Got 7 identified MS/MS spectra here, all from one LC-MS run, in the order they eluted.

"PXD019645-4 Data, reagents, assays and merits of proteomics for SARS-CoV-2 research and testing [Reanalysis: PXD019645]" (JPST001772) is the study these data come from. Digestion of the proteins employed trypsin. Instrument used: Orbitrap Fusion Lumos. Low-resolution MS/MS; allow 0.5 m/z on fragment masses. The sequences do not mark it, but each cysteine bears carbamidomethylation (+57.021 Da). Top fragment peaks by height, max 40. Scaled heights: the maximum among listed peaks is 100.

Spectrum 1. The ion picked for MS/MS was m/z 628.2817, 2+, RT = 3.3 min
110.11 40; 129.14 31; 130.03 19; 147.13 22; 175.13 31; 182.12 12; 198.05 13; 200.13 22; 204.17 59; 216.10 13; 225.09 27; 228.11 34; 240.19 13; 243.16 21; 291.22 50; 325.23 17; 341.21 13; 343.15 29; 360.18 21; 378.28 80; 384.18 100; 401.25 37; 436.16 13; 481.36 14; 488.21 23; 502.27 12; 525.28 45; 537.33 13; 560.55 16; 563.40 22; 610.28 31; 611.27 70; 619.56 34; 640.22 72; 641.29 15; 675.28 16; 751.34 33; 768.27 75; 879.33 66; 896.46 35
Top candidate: GSTNQQDFSSGK
Estimated probability: 99%
Assigned peaks: {"y1": 147.13, "y2": 204.17, "y3": 291.22, "y4": 378.28, "y5": 525.28, "y6": 640.22, "y7": 768.27, "y8": 896.46, "b4": 360.18, "b5": 488.21, "y1-H2O": 129.14, "b3-H2O": 228.11, "b4-NH3": 343.15, "parent-H2O²⁺": 619.56, "y6 M+1": 641.29}

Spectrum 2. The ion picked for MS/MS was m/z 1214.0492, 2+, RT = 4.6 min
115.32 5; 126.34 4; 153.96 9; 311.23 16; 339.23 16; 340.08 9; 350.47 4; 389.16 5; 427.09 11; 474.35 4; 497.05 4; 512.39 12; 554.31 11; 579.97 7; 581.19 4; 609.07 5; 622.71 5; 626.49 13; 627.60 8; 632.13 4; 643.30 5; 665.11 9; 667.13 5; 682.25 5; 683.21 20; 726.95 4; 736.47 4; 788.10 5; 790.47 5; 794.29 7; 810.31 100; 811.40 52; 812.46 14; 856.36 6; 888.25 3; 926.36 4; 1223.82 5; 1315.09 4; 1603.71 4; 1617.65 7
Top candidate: GSGHSQEQPAPQPSGGDPSPPQER
Estimated probability: 90%
Assigned peaks: {"y5": 626.49, "y7": 810.31, "y12": 1223.82, "b4": 339.23, "b6": 554.31, "b7": 683.21, "b17": 1617.65, "y4-NH3": 512.39, "b7-H2O": 665.11, "b8-NH3": 794.29, "a4": 311.23}

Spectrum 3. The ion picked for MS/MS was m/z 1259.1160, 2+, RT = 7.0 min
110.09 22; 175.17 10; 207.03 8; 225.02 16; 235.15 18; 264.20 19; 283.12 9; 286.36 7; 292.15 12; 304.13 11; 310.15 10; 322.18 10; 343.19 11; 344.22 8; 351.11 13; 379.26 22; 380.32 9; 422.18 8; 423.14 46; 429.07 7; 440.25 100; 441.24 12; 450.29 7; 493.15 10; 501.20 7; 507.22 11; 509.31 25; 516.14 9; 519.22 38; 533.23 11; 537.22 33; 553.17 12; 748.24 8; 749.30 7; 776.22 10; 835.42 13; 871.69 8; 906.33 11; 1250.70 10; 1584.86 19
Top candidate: ASPGHSPHYFAASSPTSPNALPPAR
Estimated probability: 90%
Assigned peaks: {"y1": 175.17, "y3": 343.19, "y4": 440.25, "y5": 553.17, "y8": 835.42, "b5": 450.29, "b6": 537.22, "y4-NH3": 423.14, "b6-H2O": 519.22, "a6": 509.31, "a9": 906.33, "immonium H": 110.09, "y4 M+1": 441.24}

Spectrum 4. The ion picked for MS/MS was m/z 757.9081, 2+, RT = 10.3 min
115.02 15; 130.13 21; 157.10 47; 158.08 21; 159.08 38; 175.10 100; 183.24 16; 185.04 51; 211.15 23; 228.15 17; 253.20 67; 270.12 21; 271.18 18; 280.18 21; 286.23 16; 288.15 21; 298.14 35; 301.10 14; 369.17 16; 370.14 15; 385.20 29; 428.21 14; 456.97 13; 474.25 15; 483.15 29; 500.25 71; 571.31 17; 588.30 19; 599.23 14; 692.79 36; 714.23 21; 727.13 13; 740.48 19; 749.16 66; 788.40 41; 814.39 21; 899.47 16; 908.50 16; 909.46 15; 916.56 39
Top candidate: LRDDVQSINWLR
Estimated probability: 99%
Assigned peaks: {"y1": 175.10, "y2": 288.15, "y3": 474.25, "y4": 588.30, "y6": 788.40, "y7": 916.56, "b2": 270.12, "b3": 385.20, "b4": 500.25, "b5": 599.23, "b7": 814.39, "y1-H2O": 157.10, "b2-NH3": 253.20, "b4-NH3": 483.15, "a5 or y4-NH3": 571.31, "y7-NH3 or a8": 899.47, "parent-H2O²⁺": 749.16, "immonium W": 159.08}

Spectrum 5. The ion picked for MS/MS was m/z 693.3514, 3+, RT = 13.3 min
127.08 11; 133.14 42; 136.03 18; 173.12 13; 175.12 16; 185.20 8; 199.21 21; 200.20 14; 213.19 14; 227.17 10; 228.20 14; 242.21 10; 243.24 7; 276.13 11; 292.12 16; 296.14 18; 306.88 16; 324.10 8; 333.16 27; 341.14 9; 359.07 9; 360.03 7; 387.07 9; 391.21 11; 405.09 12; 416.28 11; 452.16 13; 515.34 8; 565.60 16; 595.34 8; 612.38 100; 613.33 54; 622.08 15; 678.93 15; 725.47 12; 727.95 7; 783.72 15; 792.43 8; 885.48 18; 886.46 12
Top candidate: GDCYQVLIEDCIPVLKR
Estimated probability: 99%
Assigned peaks: {"y1": 175.12, "y3": 416.28, "y4": 515.34, "y5": 612.38, "y5²⁺": 306.88, "y6": 725.47, "y7": 885.48, "y9²⁺": 565.60, "y10²⁺": 622.08, "y12²⁺": 727.95, "y13²⁺": 792.43, "b2": 173.12, "b3": 333.16, "y5-NH3": 595.34, "immonium Y": 136.03, "y7 M+1": 886.46}

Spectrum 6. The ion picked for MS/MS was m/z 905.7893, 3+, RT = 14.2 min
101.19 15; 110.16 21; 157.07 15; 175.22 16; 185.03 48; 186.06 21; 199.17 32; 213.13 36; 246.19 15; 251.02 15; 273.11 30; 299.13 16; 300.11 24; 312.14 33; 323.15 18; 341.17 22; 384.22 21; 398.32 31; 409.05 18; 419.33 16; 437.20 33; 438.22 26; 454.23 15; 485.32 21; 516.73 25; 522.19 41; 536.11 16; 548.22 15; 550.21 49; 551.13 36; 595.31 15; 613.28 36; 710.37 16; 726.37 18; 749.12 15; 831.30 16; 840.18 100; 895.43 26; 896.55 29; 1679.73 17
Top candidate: DPQSGQLVVIPSDHLPHFAELMER
Estimated probability: 90%
Assigned peaks: {"y1": 175.22, "y4": 548.22, "y7": 895.43, "y8²⁺": 516.73, "y14²⁺": 840.18, "y15²⁺": 896.55, "b2": 213.13, "b3": 341.17, "b5": 485.32, "b6": 613.28, "b7": 726.37, "y1-H2O": 157.07, "b3-H2O": 323.15, "b6-H2O": 595.31, "a2": 185.03, "immonium H": 110.16}

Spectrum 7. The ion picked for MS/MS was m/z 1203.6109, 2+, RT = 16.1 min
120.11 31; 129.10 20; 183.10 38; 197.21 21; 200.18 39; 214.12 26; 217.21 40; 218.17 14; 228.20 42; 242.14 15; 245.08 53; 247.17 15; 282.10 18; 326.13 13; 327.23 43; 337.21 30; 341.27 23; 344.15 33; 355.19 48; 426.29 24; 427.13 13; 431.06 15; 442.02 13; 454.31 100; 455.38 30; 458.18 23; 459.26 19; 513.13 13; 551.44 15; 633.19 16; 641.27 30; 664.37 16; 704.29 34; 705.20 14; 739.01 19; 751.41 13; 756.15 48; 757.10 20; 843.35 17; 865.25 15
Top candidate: KLIVPLSSQQDSGFDSPFVNLD
Estimated probability: 90%
Assigned peaks: {"y2": 247.17, "y6": 704.29, "b2": 242.14, "b3": 355.19, "b4": 454.31, "b5": 551.44, "b6": 664.37, "b7": 751.41, "b3-H2O": 337.21, "a2": 214.12, "a3": 327.23, "a4": 426.29, "immonium F": 120.11, "b4 M+1": 455.38, "y6 M+1": 705.20}